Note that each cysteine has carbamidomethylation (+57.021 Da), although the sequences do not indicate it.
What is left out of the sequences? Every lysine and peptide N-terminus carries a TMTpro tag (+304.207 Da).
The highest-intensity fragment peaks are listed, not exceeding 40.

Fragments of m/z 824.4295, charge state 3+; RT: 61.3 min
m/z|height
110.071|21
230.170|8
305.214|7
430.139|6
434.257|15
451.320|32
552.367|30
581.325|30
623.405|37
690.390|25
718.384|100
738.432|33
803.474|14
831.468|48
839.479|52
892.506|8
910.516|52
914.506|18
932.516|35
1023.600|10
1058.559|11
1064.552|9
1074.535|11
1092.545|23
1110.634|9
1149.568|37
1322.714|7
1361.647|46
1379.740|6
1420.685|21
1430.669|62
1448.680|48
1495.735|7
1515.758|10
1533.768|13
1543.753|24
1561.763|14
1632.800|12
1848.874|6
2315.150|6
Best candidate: EFHITCGPDSLATDATK
Certainty: near certain, 99%
PTMs: only the fixed ones
Calculated mass: 2470.2659 Da
Precursor error: +0.3 ppm
Explained intensity: 96%
Order taken from the database: P8-D9
Peak assignments: y1 at 451.320, y2 at 552.367, y3 at 623.405, y4 at 738.432, y5 at 839.479, y6 at 910.516, y7 at 1023.600, y8 at 1110.634, y10 at 1322.714, y11 at 1379.740, b1 at 434.257, b2 at 581.325, b3 at 718.384, b4 at 831.468, b5 at 932.516, b6 at 1092.545, b7 at 1149.568, b9 at 1361.647, b10 at 1448.680, b11 at 1561.763, b12 at 1632.800, b14 at 1848.874, y6-H2O at 892.506, b5-H2O at 914.506, b6-H2O at 1074.535, b10-H2O at 1430.669, b11-H2O at 1543.753, a3 at 690.390, a4 at 803.474, a6 at 1064.552, a10 at 1420.685, a11 at 1533.768, internal CGPD at 430.139, Imm-H at 110.071, cleaved tag at 305.214

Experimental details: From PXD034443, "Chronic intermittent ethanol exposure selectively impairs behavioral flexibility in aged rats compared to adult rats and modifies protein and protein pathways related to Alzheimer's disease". Source organism: Rattus norvegicus. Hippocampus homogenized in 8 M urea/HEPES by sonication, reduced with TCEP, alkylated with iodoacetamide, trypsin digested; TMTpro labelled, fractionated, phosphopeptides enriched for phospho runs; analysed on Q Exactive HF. Experimental condition: material: hippocampus; time: young adult (8 weeks old at start); tmt mix: ethanol gavage and water gavage rats; fraction: 22. The protein sample was treated with trypsin for digestion. Run on Q Exactive HF.